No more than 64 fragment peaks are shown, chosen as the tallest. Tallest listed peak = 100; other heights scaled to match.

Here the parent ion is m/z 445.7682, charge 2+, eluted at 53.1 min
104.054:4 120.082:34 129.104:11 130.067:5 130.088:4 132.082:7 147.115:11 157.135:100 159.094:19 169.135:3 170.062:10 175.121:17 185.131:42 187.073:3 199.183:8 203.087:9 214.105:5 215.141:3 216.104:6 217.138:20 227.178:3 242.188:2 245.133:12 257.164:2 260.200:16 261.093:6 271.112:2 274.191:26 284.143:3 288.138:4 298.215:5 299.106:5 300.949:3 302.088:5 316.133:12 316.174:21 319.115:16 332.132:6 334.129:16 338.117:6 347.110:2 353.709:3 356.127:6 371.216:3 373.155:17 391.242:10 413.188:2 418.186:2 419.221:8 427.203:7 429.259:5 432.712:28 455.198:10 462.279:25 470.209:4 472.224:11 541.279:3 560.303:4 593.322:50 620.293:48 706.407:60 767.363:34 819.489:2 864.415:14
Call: ALIMAMIK
Confidence: very high
Mods: none; Elemental formula: C40H75N9O9S2; Calculated mass: 889.5129 Da; Precursor mass error: +10.0 ppm; Explained intensity: 46%; Cleavages seen: 7 of 7; Order not fixed by the main ion series: none
Fragment ions:
y(1)+ 147.115
y(2)+ 260.200
y(3)+ 391.242
y(4)+ 462.279
y(5)+ 593.322
y(6)+ 706.407
y(6)++ 353.709
y(7)+ 819.489
b(2)+ 185.131
b(3)+ 298.215
b(4)+ 429.259
y(1)-H2O+ 129.104
y(1)-NH3+ 130.088
y(2)-H2O+ 242.188
a(2)+ 157.135
internal-IMA 316.174
internal-MAM 334.129
imm(M) 104.054

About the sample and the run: Recorded for this sample: material: bacterial cells; medium: meat simulation medium; time: exponential growth phase. The protease here was trypsin. Precursors were fragmented using HCD; instrument: Q Exactive HF-X.